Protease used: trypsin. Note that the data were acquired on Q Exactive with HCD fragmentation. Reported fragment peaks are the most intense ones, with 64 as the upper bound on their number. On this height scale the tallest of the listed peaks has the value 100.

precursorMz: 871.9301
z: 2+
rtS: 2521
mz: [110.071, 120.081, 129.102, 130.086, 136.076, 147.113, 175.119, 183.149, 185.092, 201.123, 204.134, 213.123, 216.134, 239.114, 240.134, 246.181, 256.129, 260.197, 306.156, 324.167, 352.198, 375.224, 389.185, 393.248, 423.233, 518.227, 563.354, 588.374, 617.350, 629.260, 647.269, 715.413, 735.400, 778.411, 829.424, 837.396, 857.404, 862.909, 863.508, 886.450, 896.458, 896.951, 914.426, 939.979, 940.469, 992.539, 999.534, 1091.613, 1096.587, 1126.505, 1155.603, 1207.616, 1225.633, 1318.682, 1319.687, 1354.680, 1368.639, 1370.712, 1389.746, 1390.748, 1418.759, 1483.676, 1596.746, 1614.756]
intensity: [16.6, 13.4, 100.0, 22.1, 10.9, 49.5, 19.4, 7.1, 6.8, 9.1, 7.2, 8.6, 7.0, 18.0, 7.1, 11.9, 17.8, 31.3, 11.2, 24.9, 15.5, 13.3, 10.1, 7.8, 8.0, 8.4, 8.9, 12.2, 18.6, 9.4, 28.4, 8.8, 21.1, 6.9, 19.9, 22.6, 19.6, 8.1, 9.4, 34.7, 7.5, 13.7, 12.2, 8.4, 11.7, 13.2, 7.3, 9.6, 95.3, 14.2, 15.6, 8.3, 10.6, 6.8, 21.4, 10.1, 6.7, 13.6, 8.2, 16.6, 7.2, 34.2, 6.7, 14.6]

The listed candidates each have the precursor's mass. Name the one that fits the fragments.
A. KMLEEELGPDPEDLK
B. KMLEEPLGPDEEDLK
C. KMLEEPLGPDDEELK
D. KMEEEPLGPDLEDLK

D, that is, KMEEEPLGPDLEDLK. Matched b and y ion counts: 7 for A, 7 for B, 5 for C and 19 for D.

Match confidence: very high
Fragment ions: y1-H2O 129.102, y10 1096.587, y1 147.113, y8 886.450, y2 260.197, b5 647.269, y1-NH3 130.086, y7 829.424, b7 857.404, y5 617.350, y14 1614.756, b10 1126.505, y3 375.224, b8 914.426, y11 1225.633, b3 389.185, y12 1354.680, b5-H2O 629.260, b4 518.227, y11-H2O 1207.616, y9 999.534, b12 1368.639, b14 1596.746